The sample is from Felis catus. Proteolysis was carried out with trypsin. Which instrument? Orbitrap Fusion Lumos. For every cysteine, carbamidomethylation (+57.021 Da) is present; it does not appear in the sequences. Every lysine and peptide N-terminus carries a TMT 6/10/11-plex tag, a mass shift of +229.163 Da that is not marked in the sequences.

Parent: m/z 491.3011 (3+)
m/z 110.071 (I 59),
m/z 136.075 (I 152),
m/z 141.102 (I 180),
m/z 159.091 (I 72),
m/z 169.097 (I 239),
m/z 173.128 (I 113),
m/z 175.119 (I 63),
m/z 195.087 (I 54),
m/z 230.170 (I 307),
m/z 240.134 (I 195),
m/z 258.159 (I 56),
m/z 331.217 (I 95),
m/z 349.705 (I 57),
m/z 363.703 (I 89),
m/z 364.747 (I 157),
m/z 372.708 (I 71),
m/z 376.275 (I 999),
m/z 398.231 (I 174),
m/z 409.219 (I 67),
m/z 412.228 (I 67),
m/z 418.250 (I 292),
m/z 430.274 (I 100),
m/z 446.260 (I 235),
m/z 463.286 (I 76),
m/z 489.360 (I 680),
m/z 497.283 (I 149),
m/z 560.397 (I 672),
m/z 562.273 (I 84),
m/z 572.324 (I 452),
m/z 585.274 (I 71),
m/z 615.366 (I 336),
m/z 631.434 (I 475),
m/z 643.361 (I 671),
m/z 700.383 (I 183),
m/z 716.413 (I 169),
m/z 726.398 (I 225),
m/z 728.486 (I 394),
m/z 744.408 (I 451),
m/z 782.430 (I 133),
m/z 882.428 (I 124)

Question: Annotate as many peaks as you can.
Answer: 376.275 y1+ +K, 489.360 y2+ +I, 560.397 y3+ +A, 631.434 y4+ +A, 728.486 y5+ +P, 364.747 y5++, 331.217 b1+ +T, 418.250 b2+ +S, 572.324 b4+ +PG, 643.361 b5+ +A, 744.408 b6+ +T, 726.398 b6-H2O+, 615.366 a5+, 716.413 a6+, 141.102 int PA-CO, 169.097 int PA, 240.134 int PAA, 230.170 whole tag

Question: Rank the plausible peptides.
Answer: TSPGATPAAIK
Estimated confidence: 99%
Other contenders: none close

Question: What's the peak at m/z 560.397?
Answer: That's y3+ at m/z 560.397, in other words the last 3 residues (AIK), charge 1+.

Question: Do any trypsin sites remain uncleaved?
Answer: No.

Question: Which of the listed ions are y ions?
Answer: y1, y2, y3, y4 and y5.

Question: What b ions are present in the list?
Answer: b1, b2, b4, b5 and b6.